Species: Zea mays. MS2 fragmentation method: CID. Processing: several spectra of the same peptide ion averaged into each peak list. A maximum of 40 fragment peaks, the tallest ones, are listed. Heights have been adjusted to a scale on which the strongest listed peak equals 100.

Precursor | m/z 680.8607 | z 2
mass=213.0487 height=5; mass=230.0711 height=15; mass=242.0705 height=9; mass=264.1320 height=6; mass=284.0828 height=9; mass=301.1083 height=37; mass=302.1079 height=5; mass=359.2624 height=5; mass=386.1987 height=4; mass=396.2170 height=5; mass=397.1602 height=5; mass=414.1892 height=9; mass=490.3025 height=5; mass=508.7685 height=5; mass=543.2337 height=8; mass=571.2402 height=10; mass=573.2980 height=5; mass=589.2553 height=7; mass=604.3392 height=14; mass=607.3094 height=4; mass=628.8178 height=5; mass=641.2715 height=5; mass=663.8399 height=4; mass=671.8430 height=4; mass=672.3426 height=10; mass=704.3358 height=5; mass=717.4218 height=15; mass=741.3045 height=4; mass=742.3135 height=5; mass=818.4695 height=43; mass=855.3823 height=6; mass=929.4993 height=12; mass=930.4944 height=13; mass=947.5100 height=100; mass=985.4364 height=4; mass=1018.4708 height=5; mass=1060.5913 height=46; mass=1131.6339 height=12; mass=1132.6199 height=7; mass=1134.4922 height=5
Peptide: NDAIETLNMIVK
Est. probability: 99%
Competing matches: n/a
Chemical formula: C58H101N15O20S
Theoretical neutral mass: 1359.7068 Da
Explained intensity: 80%
Bonds covered: 8 of 11
Order not shown by the fragments: N1-D2, I10-K12
Peak annotations:
mass=213.0487 height=5 annotation=b2-17; mass=230.0711 height=15 annotation=b2; mass=242.0705 height=9 annotation=n/a; mass=264.1320 height=6 annotation=n/a; mass=284.0828 height=9 annotation=b3-17; mass=301.1083 height=37 annotation=b3; mass=302.1079 height=5 annotation=b3 iso1; mass=359.2624 height=5 annotation=y3; mass=386.1987 height=4 annotation=a4; mass=396.2170 height=5 annotation=n/a; mass=397.1602 height=5 annotation=b4-17; mass=414.1892 height=9 annotation=b4; mass=490.3025 height=5 annotation=y4; mass=508.7685 height=5 annotation=n/a; mass=543.2337 height=8 annotation=b5; mass=571.2402 height=10 annotation=n/a; mass=573.2980 height=5 annotation=n/a; mass=589.2553 height=7 annotation=n/a; mass=604.3392 height=14 annotation=y5; mass=607.3094 height=4 annotation=n/a; mass=628.8178 height=5 annotation=n/a; mass=641.2715 height=5 annotation=n/a; mass=663.8399 height=4 annotation=n/a; mass=671.8430 height=4 annotation=parent-18(2+); mass=672.3426 height=10 annotation=parent-17(2+); mass=704.3358 height=5 annotation=n/a; mass=717.4218 height=15 annotation=y6; mass=741.3045 height=4 annotation=n/a; mass=742.3135 height=5 annotation=n/a; mass=818.4695 height=43 annotation=y7; mass=855.3823 height=6 annotation=n/a; mass=929.4993 height=12 annotation=y8-18; mass=930.4944 height=13 annotation=y8-17; mass=947.5100 height=100 annotation=y8; mass=985.4364 height=4 annotation=b9-17; mass=1018.4708 height=5 annotation=n/a; mass=1060.5913 height=46 annotation=y9; mass=1131.6339 height=12 annotation=y10; mass=1132.6199 height=7 annotation=y10 iso1; mass=1134.4922 height=5 annotation=n/a